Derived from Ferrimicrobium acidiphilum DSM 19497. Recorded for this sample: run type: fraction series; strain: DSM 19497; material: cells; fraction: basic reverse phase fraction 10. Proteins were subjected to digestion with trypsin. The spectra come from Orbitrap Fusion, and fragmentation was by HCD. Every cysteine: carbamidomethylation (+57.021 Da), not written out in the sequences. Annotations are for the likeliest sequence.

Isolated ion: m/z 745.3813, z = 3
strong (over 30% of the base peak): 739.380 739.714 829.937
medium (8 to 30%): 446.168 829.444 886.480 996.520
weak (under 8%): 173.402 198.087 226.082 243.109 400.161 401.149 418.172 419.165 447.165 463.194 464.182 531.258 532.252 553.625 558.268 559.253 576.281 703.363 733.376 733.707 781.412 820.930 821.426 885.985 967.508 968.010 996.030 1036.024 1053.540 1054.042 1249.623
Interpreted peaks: 226.082 (b2-NH3); 243.109 (b2); 446.168 (b4-NH3); 463.194 (b4); 558.268 (b5-H2O); 559.253 (b5-NH3); 576.281 (b5); 703.363 (y12^2+); 739.380 (p-H2O^3+); 739.714 (p-NH3^3+); 781.412 (y14^2+); 820.930 (y15-H2O^2+); 821.426 (y15-NH3^2+); 829.937 (y15^2+); 886.480 (y16^2+); 967.508 (b9-H2O); 968.010 (y17^2+); 996.520 (y18^2+); 1053.540 (y19^2+); 1054.042 (y19^2+ M+1); 1249.623 (y11)
Ranked matches:
#1 QNGYIPGVRPGQ[Deamidated]ATQQYLSR (confidence 0.30)
#2 QNGYIPGVRPGQATQQ[Deamidated]YLSR (confidence 0.30)
#3 QNGYIPGVRPGQATQ[Deamidated]QYLSR (confidence 0.30)
Protein: Protein translocase subunit SecY (secY, A0A0D8FYR4) | Measured neutral mass: 2233.122 Da